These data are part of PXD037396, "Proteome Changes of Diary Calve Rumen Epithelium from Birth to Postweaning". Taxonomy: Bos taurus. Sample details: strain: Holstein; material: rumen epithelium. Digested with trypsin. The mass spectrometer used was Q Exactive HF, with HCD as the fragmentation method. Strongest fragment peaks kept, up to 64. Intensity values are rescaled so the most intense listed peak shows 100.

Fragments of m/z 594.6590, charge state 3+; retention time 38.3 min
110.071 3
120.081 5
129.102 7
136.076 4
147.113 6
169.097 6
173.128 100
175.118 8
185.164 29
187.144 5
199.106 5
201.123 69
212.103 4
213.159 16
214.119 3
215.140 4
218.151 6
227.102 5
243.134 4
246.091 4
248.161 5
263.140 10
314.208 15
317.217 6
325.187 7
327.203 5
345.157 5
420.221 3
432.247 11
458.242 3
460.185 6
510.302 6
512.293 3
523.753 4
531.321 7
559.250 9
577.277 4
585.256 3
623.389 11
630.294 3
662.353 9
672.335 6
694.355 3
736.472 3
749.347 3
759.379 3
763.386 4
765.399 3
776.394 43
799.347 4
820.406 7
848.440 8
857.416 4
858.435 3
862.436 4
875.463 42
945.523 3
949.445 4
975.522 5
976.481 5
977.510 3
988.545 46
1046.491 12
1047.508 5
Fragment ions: y1-H2O at 129.10 | y1 at 147.11 | b2-NH3 at 169.10 | y2 at 248.16 | b5 at 510.30 | y10++ at 523.75 | y5 at 577.28 | b6 at 623.39 | b7 at 736.47 | y7 at 763.39 | y8 at 820.41 | y9 at 949.45 | y10 at 1046.49
Likeliest peptide: GKIPNLLPEGSVDVDTK
Chance of being right: 90%
Precursor mass error: -1.1 ppm
Share of listed intensity explained: 12%
Backbone bonds with an ion: 9 of 16
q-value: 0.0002
Organism: Bos taurus
Neutral mass: 1780.955 Da
Residues the ladder does not order: G1-N5, S11-V12, D13-D15
Probably co-isolated: TVIVNMVDVAK, 2+, precursor 594.84. Ions: b2 at 201.12 | y2 at 218.15 | b3 at 314.21 | y3 at 317.22 | y4 at 432.25 | y6 at 662.35 | y7 at 776.39 | y8 at 875.46 | y9 at 988.55